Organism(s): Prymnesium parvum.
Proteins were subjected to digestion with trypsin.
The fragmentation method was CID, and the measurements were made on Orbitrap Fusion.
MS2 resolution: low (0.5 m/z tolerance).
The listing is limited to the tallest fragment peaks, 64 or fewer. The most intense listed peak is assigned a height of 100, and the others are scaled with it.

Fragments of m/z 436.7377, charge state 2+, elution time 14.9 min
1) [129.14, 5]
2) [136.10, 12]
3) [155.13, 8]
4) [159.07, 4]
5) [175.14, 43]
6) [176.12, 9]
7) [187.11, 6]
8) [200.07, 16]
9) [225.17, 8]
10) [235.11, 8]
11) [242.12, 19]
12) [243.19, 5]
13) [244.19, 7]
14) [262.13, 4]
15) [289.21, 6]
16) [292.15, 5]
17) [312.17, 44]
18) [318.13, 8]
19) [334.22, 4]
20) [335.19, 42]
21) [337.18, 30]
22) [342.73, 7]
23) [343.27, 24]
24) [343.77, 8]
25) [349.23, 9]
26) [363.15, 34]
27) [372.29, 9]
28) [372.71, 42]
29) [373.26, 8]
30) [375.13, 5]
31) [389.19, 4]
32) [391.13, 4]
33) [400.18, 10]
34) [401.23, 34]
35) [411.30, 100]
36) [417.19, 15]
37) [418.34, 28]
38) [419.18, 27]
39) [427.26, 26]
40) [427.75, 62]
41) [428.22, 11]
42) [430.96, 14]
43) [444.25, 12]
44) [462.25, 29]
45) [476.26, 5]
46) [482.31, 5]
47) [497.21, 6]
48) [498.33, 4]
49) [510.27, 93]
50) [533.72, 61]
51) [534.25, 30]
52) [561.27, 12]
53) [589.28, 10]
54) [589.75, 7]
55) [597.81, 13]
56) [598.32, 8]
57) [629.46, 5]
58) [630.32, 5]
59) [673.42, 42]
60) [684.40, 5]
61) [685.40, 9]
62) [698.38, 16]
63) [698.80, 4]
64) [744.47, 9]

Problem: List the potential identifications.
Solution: AGAYVVHR, probability 99%

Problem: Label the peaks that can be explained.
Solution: 175.14: y1, 312.17: y2, 411.30: y3, 510.27: y4, 673.42: y5, 337.18: y5++, 744.47: y6, 372.71: y6++, 401.23: y7++, 129.14: b2, 200.07: b3, 363.15: b4, 462.25: b5, 561.27: b6, 698.38: b7, 444.25: b5-H2O, 427.75: precursor-H2O++, 136.10: imm Y

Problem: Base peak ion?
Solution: m/z 411.30 is y3: the last 3 residues (VHR), charge 1+.

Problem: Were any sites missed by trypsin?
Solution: Zero.